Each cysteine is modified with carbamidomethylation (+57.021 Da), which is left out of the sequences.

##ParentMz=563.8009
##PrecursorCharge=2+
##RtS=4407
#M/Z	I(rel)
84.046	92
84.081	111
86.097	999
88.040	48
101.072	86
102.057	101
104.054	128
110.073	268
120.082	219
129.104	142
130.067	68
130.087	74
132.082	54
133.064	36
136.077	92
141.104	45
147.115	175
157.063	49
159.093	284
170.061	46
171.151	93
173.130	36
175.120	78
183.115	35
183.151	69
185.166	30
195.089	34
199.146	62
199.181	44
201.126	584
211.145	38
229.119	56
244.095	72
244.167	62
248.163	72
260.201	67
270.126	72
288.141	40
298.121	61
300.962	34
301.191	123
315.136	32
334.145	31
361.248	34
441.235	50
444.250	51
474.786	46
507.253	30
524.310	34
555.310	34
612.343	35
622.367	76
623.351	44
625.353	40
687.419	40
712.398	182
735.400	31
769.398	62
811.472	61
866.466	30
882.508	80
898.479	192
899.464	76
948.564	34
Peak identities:
ion	m/z
y1	147.115
y2	248.163
y3	361.248
y4	524.310
y5	625.353
y6	712.398
y7	898.479
b2	229.119
y1-H2O	129.104
y1-NH3	130.087
y7-NH3++	441.235
a1	88.040
a2	201.126
imm. K-NH3	84.081
imm. L/I	86.097
imm. Y	136.077
imm. W	159.093
Leading candidate: DIWSTYLTK 0.99
Modifications: none; Theoretical neutral mass: 1125.5706 Da; Error: +14.7 ppm; Matched intensity: 51%; Bond coverage: 7 of 8; Source protein: Pre-mRNA-splicing factor SYF1 (XAB2, Q9HCS7); Residues: 555-563; Measured neutral mass: 1125.587 Da; Cleavage: one end was not made by the enzyme

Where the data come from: Taxonomy: Homo sapiens. Sample details: strain: HK-2; material: cells. Cleavage enzyme: trypsin. The fragmentation method was HCD, and the measurements were made on Q Exactive.